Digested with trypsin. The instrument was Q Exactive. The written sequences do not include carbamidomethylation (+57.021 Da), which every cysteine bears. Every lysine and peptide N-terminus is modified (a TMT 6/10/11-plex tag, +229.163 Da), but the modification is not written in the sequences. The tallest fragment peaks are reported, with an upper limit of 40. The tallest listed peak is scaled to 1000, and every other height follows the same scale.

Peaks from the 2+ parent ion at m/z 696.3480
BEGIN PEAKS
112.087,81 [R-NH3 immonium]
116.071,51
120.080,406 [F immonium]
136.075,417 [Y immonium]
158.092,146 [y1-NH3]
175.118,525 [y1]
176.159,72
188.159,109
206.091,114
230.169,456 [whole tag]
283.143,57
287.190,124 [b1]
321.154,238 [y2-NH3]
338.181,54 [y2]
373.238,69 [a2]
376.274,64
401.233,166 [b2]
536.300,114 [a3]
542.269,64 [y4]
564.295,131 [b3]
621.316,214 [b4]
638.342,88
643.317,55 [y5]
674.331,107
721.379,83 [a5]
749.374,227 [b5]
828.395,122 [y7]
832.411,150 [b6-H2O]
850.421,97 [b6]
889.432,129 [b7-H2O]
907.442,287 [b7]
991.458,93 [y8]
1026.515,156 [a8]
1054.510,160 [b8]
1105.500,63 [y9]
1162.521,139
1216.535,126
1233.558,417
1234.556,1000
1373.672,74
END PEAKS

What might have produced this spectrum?
1) GNYGQTGFYR [near certain]